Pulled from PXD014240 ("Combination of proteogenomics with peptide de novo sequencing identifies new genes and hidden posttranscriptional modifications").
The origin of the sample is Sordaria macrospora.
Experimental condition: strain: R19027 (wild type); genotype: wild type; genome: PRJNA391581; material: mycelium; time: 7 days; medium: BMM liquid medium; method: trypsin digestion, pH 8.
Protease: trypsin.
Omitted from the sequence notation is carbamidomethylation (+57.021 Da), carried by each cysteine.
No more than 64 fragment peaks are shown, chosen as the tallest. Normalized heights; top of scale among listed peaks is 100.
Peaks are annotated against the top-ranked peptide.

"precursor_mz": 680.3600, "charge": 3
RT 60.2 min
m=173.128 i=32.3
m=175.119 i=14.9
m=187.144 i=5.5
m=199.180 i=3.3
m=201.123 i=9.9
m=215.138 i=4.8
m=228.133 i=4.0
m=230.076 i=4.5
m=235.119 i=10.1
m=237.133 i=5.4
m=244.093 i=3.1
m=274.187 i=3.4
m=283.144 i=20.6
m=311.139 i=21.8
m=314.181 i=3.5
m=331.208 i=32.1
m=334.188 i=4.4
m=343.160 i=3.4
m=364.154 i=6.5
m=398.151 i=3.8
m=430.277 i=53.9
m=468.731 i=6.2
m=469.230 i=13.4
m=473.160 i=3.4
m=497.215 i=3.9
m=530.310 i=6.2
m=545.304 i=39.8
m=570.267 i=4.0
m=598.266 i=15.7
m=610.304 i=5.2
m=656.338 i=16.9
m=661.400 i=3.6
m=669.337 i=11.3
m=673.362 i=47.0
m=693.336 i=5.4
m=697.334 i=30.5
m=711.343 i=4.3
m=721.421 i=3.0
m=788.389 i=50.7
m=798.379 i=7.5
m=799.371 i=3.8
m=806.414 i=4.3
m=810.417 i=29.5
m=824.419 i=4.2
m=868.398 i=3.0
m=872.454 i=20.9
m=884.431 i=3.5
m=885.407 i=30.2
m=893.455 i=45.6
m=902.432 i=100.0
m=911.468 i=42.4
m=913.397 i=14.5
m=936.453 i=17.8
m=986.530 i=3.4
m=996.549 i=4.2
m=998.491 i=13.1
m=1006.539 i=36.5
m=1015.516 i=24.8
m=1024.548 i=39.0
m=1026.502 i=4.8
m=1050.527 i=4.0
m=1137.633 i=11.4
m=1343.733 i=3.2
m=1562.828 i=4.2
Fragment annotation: 173.128 a2 | 175.119 y1 | 187.144 internal IT-CO | 201.123 b2 | 215.138 internal IT | 228.133 internal LN | 230.076 internal ND | 235.119 internal PH | 237.133 internal HV | 244.093 internal DQ | 274.187 y2 | 314.181 y3-NH3 | 331.208 y3 | 334.188 internal PHV | 343.160 internal LND | 364.154 b3 | 398.151 internal M(diox)PH | 430.277 y4 | 473.160 internal NDQD | 497.215 internal M(diox)PHV | 545.304 y5 | 570.267 a5 | 598.266 b5 | 656.338 y6-NH3 | 661.400 internal PHVITL | 669.337 a6 | 673.362 y6 | 697.334 b6 | 788.389 y7 | 810.417 b7 | 885.407 y8-NH3 | 893.455 b8-H2O | 902.432 y8 | 911.468 b8 | 996.549 a9 | 998.491 y9-NH3 | 1006.539 b9-H2O | 1015.516 y9 | 1024.548 b9 | 1137.633 b10
Peptide matches:
#1 SIM(diox)PHVITLLNDQDVGVR (confidence 0.90)
Formula: C87H147N25O29S
Calculated mass: 2038.0517 Da
Backbone bonds with an ion: 15 of 17
Species: Sordaria macrospora
Precursor neutral mass: 2038.058 Da